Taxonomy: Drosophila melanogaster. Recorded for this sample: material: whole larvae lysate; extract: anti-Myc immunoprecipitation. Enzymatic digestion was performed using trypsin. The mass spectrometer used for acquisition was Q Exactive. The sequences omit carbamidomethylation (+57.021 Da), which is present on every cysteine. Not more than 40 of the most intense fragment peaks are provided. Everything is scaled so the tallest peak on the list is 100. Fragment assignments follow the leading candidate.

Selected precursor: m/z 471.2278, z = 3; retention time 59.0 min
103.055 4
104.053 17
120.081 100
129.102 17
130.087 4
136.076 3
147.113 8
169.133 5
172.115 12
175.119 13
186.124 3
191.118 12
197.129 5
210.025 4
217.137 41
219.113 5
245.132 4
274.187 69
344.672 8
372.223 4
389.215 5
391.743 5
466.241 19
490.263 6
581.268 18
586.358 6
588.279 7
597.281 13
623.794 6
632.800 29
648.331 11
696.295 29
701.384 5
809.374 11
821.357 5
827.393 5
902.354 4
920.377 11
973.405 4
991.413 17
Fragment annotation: y1 +R = 175.119 | y2 +V = 274.187 | y3 +D = 389.215 | y4 +T = 490.263 | y6 +GT = 648.331 | y10^2+ = 597.281 | y11^2+ +A = 632.800 | b2 +FA = 219.113 | b7 = 821.357 | y10-18^2+ = 588.279 | y11-18^2+ = 623.794 | a2 = 191.118 | M immonium = 104.053 | F immonium = 120.081
Proposed peptide: FAEREMGTTDVR
ID confidence: 0.99
Molecular formula: C58H94N18O21S | Precursor error: +3.8 ppm | Intensity explained: 54% | Bond coverage: 8 of 11 | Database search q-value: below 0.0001 | Source protein: Large ribosomal subunit protein eL31 (RpL31, Q9V597) | Protein's organism: Drosophila melanogaster | Precursor neutral mass: 1410.662 Da | Stretches of unproven order: E3-M6